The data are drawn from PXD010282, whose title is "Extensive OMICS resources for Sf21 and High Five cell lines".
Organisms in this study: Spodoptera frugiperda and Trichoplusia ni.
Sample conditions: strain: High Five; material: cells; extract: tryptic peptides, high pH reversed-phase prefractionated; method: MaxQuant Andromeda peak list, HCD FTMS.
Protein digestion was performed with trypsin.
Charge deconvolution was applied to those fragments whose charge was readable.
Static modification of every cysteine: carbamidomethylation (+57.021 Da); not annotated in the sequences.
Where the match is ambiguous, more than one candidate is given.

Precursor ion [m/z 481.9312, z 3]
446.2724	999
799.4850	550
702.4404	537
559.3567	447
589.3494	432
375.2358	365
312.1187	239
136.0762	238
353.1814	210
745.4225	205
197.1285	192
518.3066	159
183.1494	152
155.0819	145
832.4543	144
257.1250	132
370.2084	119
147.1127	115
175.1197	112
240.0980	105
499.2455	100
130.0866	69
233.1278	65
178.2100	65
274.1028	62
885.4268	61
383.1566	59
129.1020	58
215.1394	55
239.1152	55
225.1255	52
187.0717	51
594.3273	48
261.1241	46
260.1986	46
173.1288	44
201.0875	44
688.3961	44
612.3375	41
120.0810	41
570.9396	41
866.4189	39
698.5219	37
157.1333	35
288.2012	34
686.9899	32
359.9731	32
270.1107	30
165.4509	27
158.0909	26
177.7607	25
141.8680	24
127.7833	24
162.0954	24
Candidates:
  EIQQLSGEIASLR (very strong)
Modified residues: none
Cleavages seen: 9 of 12
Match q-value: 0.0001
Protein: Ribosome-binding protein 1-like isoform X1 (LOC113504836, A0A7E5WSG9)
Observed mass: 1442.772 Da
Fragment assignments: {"y1-17": 158.0909, "y1": 175.1197, "GE internal": 187.0717, "a2": 215.1394, "b2-18": 225.1255, "QQ internal": 257.1250, "SGE internal": 274.1028, "y2": 288.2012, "b3-18": 353.1814, "IQQ internal": 370.2084, "y3": 375.2358, "y4": 446.2724, "b4": 499.2455, "y5": 559.3567, "b5-18": 594.3273, "b5": 612.3375, "y6": 688.3961, "y7": 745.4225, "y8": 832.4543, "b8": 885.4268}